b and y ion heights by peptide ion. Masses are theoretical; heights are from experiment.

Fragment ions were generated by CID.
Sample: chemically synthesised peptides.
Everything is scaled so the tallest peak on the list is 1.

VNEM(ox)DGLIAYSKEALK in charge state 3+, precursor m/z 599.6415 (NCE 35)
792.403 ... 1.000 (y(14)++)
849.424 ... 0.471 (y(15)++)
588.372 ... 0.317 (y(5)+)
727.882 ... 0.285 (y(13)++)
654.364 ... 0.168 (y(12)++)
214.119 ... 0.064 (b(2)+)
511.798 ... 0.062 (y(9)++)
455.256 ... 0.061 (y(8)++)
909.504 ... 0.050 (y(8)+)
838.467 ... 0.040 (y(7)+)
675.404 ... 0.034 (y(6)+)
775.329 ... 0.032 (b(7)+)
419.737 ... 0.030 (y(7)++)
568.340 ... 0.024 (y(10)++)
769.364 ... 0.022 (b(14)++)
343.161 ... 0.022 (b(3)+)
460.277 ... 0.019 (y(4)+)
338.205 ... 0.018 (y(6)++)
490.197 ... 0.018 (b(4)+)
825.906 ... 0.015 (b(15)++)
888.413 ... 0.014 (b(8)+)
1022.588 ... 0.013 (y(9)+)
331.234 ... 0.013 (y(3)+)
669.324 ... 0.010 (b(12)++)
260.197 ... 0.009 (y(2)+)
959.450 ... 0.009 (b(9)+)
662.245 ... 0.007 (b(6)+)
605.224 ... 0.007 (b(5)+)
733.845 ... 0.007 (b(13)++)
1192.694 ... 0.005 (y(11)+)
1122.514 ... 0.001 (b(10)+)
596.850 ... 0.001 (y(11)++)
1135.672 ... 0.001 (y(10)+)
1209.546 ... 0.001 (b(11)+)

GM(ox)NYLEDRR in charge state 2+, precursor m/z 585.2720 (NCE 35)
331.220 ... 1.000 (y(2)+)
839.324 ... 0.280 (b(7)+)
483.244 ... 0.123 (y(7)++)
446.247 ... 0.091 (y(3)+)
175.119 ... 0.089 (y(1)+)
482.170 ... 0.076 (b(4)+)
724.297 ... 0.052 (b(6)+)
426.222 ... 0.049 (y(6)++)
995.425 ... 0.045 (b(8)+)
595.254 ... 0.039 (b(5)+)
319.107 ... 0.025 (b(3)+)
688.374 ... 0.022 (y(5)+)
556.761 ... 0.022 (y(8)++)
205.064 ... 0.013 (b(2)+)
344.690 ... 0.009 (y(5)++)
851.437 ... 0.008 (y(6)+)
965.480 ... 0.005 (y(7)+)
288.148 ... 0.001 (y(4)++)

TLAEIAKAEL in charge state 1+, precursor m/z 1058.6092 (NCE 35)
927.515 ... 1.000 (b(9)+)
798.472 ... 0.945 (b(8)+)
599.340 ... 0.197 (b(6)+)
460.277 ... 0.137 (y(4)+)
531.314 ... 0.133 (y(5)+)
727.435 ... 0.125 (b(7)+)
528.303 ... 0.083 (b(5)+)
415.219 ... 0.081 (b(4)+)
844.477 ... 0.065 (y(8)+)
644.398 ... 0.053 (y(6)+)
773.440 ... 0.029 (y(7)+)

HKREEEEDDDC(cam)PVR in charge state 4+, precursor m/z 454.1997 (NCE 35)
371.240 ... 1.000 (y(3)+)
481.853 ... 0.856 (b(11)+++)
428.509 ... 0.415 (b(10)+++)
642.260 ... 0.360 (b(10)++)
722.276 ... 0.177 (b(11)++)
186.124 ... 0.121 (y(3)++)
584.747 ... 0.095 (b(9)++)
266.139 ... 0.095 (y(4)++)
266.161 ... 0.095 (b(2)+)
274.187 ... 0.094 (y(2)+)
531.271 ... 0.081 (y(4)+)
567.722 ... 0.051 (y(9)++)
175.119 ... 0.050 (y(1)+)
422.262 ... 0.043 (b(3)+)
323.652 ... 0.036 (y(5)++)
390.167 ... 0.036 (b(9)+++)
469.720 ... 0.033 (b(7)++)
559.578 ... 0.031 (y(13)+++)
438.679 ... 0.031 (y(7)++)
632.243 ... 0.029 (y(10)++)
381.166 ... 0.019 (y(6)++)
514.204 ... 0.016 (b(12)+++)
527.233 ... 0.015 (b(8)++)
646.298 ... 0.015 (y(5)+)
351.825 ... 0.010 (b(8)+++)
551.305 ... 0.010 (b(4)+)
276.156 ... 0.008 (b(4)++)
227.454 ... 0.007 (b(5)+++)
516.879 ... 0.006 (y(12)+++)
141.426 ... 0.003 (b(3)+++)
770.802 ... 0.003 (b(12)++)
809.390 ... 0.003 (b(6)+)
270.468 ... 0.002 (b(6)+++)
838.863 ... 0.001 (y(13)++)
820.336 ... 0.001 (b(13)++)
1005.394 ... 0.001 (y(8)+)
184.440 ... 0.001 (b(4)+++)
680.347 ... 0.001 (b(5)+)

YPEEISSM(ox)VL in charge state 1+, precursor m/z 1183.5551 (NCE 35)
1052.460 ... 1.000 (b(9)+)
632.293 ... 0.384 (b(5)+)
953.392 ... 0.326 (b(8)+)
719.325 ... 0.143 (b(6)+)
519.209 ... 0.133 (b(4)+)
806.357 ... 0.090 (b(7)+)
1020.492 ... 0.067 (y(9)+)
665.354 ... 0.060 (y(6)+)
794.396 ... 0.035 (y(7)+)
390.166 ... 0.032 (b(3)+)
923.439 ... 0.016 (y(8)+)
552.270 ... 0.014 (y(5)+)
465.238 ... 0.013 (y(4)+)
378.206 ... 0.010 (y(3)+)

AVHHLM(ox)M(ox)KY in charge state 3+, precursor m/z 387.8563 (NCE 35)
310.176 ... 1.000 (y(2)+)
496.228 ... 0.408 (y(7)++)
308.172 ... 0.237 (b(3)+)
490.744 ... 0.062 (b(8)++)
359.169 ... 0.052 (y(5)++)
545.762 ... 0.031 (y(8)++)
171.113 ... 0.031 (b(2)+)
427.699 ... 0.019 (y(6)++)
182.081 ... 0.012 (y(1)+)
426.696 ... 0.009 (b(7)++)
223.119 ... 0.006 (b(4)++)
705.350 ... 0.005 (b(6)+)
604.247 ... 0.005 (y(4)+)
445.231 ... 0.004 (b(4)+)
717.331 ... 0.004 (y(5)+)
279.661 ... 0.003 (b(5)++)
353.179 ... 0.003 (b(6)++)

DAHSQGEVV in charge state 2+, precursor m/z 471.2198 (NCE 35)
412.680 ... 1.000 (b(8)++)
824.353 ... 0.549 (b(8)+)
725.285 ... 0.380 (b(7)+)
217.155 ... 0.156 (y(2)+)
363.146 ... 0.043 (b(7)++)
539.221 ... 0.031 (b(5)+)
413.706 ... 0.021 (y(8)++)
596.242 ... 0.012 (b(6)+)
346.197 ... 0.009 (y(3)+)
378.188 ... 0.009 (y(7)++)
826.405 ... 0.009 (y(8)+)
411.162 ... 0.007 (b(4)+)
618.309 ... 0.007 (y(6)+)
755.368 ... 0.006 (y(7)+)
187.071 ... 0.006 (b(2)+)
324.130 ... 0.006 (b(3)+)
270.114 ... 0.003 (b(5)++)
531.277 ... 0.002 (y(5)+)

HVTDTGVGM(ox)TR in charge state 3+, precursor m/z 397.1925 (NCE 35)
480.223 ... 1.000 (y(4)+)
355.677 ... 0.713 (b(7)++)
611.278 ... 0.504 (b(6)+)
384.188 ... 0.168 (b(8)++)
290.150 ... 0.167 (y(5)++)
240.615 ... 0.162 (y(4)++)
318.660 ... 0.103 (y(6)++)
710.347 ... 0.080 (b(7)+)
423.202 ... 0.069 (y(3)+)
579.292 ... 0.057 (y(5)+)
457.705 ... 0.056 (b(9)++)
554.257 ... 0.055 (b(5)+)
453.209 ... 0.039 (b(4)+)
306.143 ... 0.037 (b(6)++)
369.184 ... 0.033 (y(7)++)
276.167 ... 0.032 (y(2)+)
636.313 ... 0.022 (y(6)+)
175.119 ... 0.020 (y(1)+)
277.632 ... 0.016 (b(5)++)
508.229 ... 0.016 (b(10)++)
477.221 ... 0.007 (y(9)++)
212.105 ... 0.006 (y(3)++)
767.368 ... 0.004 (b(8)+)
338.182 ... 0.004 (b(3)+)
526.756 ... 0.003 (y(10)++)
237.135 ... 0.002 (b(2)+)
227.108 ... 0.001 (b(4)++)
119.071 ... 0.001 (b(2)++)
737.361 ... 0.001 (y(7)+)

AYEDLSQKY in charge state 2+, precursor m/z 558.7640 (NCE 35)
935.447 ... 1.000 (b(8)+)
882.420 ... 0.981 (y(7)+)
525.267 ... 0.611 (y(4)+)
753.378 ... 0.588 (y(6)+)
592.261 ... 0.537 (b(5)+)
235.108 ... 0.378 (b(2)+)
807.352 ... 0.367 (b(7)+)
310.176 ... 0.265 (y(2)+)
182.081 ... 0.252 (y(1)+)
468.227 ... 0.218 (b(8)++)
679.293 ... 0.149 (b(6)+)
523.245 ... 0.144 (y(8)++)
364.150 ... 0.133 (b(3)+)
479.177 ... 0.125 (b(4)+)
638.351 ... 0.121 (y(5)+)
438.235 ... 0.114 (y(3)+)
441.714 ... 0.069 (y(7)++)
1045.484 ... 0.010 (y(8)+)
377.193 ... 0.007 (y(6)++)
319.679 ... 0.003 (y(5)++)

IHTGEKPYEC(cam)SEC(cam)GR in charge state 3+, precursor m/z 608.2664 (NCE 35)
786.825 ... 1.000 (y(13)++)
251.150 ... 0.461 (b(2)+)
736.301 ... 0.396 (y(12)++)
768.276 ... 0.150 (y(6)+)
1157.435 ... 0.133 (y(9)+)
579.221 ... 0.115 (y(9)++)
643.269 ... 0.105 (y(10)++)
392.171 ... 0.072 (y(3)+)
897.319 ... 0.064 (y(7)+)
707.790 ... 0.058 (y(11)++)
352.198 ... 0.043 (b(3)+)
521.214 ... 0.042 (y(4)+)
528.261 ... 0.028 (b(9)++)
384.642 ... 0.020 (y(6)++)
1060.382 ... 0.019 (y(8)+)
855.354 ... 0.017 (y(14)++)
538.262 ... 0.013 (b(5)+)
716.314 ... 0.012 (b(12)++)
651.793 ... 0.011 (b(11)++)
608.246 ... 0.011 (y(5)+)
608.277 ... 0.011 (b(10)++)
666.357 ... 0.010 (b(6)+)
261.110 ... 0.010 (y(4)++)
463.740 ... 0.009 (b(8)++)
824.840 ... 0.009 (b(14)++)
530.695 ... 0.007 (y(8)++)
205.113 ... 0.006 (b(4)++)
232.140 ... 0.006 (y(2)+)
1285.530 ... 0.006 (y(10)+)
926.473 ... 0.005 (b(8)+)
1055.516 ... 0.005 (b(9)+)
449.163 ... 0.004 (y(7)++)
796.329 ... 0.004 (b(13)++)
409.219 ... 0.002 (b(4)+)
382.208 ... 0.002 (b(7)++)
304.626 ... 0.002 (y(5)++)
175.119 ... 0.001 (y(1)+)
1471.594 ... 0.001 (y(12)+)
763.410 ... 0.001 (b(7)+)
269.635 ... 0.001 (b(5)++)
1215.546 ... 0.001 (b(10)+)
1414.573 ... 0.001 (y(11)+)
196.589 ... 0.001 (y(3)++)
176.603 ... 0.001 (b(3)++)